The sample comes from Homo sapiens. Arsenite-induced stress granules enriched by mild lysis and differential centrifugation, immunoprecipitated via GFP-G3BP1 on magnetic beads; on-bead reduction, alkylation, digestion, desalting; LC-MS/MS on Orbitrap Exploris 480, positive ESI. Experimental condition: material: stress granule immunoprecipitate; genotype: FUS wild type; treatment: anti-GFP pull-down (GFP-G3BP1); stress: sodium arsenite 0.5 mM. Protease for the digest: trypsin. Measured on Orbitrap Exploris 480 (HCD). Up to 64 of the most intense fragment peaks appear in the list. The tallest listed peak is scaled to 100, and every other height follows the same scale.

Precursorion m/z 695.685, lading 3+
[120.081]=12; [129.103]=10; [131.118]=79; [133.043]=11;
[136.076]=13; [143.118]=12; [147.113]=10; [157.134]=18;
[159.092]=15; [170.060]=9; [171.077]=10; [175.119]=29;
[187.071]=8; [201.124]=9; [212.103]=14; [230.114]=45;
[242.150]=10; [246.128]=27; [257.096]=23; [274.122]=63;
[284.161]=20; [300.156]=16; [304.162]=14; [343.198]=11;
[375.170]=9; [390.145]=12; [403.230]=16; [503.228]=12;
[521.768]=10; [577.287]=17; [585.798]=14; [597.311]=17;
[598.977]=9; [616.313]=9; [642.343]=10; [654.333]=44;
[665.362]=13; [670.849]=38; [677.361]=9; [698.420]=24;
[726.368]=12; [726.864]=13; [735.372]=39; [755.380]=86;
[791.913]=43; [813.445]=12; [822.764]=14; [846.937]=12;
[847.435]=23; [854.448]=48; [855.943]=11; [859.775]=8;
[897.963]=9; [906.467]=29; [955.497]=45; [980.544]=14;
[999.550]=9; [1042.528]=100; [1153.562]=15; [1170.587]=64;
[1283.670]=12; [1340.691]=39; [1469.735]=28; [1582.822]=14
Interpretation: LC(cam)TQLEGLQSTVTGH(cam)VER, probability 0.90
Modifications: carbamidomethylation on C2 and carbamidomethylation on H15
Intensity explained: 76%
Bonds covered: 16 of 17
Taxon: Homo sapiens
Fragment matches: C(cam) immonium = 133.043; y1 = 175.119; internal-EG = 187.071; internal-TV = 201.124; internal-TQ-H2O = 212.103; internal-TQ = 230.114; internal-QL = 242.150; a2 = 246.128; b2 = 274.122; internal-LEG = 300.156; y2 = 304.162; internal-TQL = 343.198; b3 = 375.170; internal-C(cam)TQ = 390.145; y3 = 403.230; b4 = 503.228; y9++ = 521.768; y10-NH3++ = 577.287; y10++ = 585.798; y4 = 597.311; b5 = 616.313; y11++ = 642.343; y5 = 654.333; y12++ = 670.849; y13-H2O++ = 726.368; y13-NH3++ = 726.864; y13++ = 735.372; y6 = 755.380; y14++ = 791.913; y15-H2O++ = 846.937; y15-NH3++ = 847.435; y7 = 854.448; y15++ = 855.943; y16++ = 906.467; y8 = 955.497; y9 = 1042.528; y10-NH3 = 1153.562; y10 = 1170.587; y11 = 1283.670; y12 = 1340.691; y13 = 1469.735; y14 = 1582.822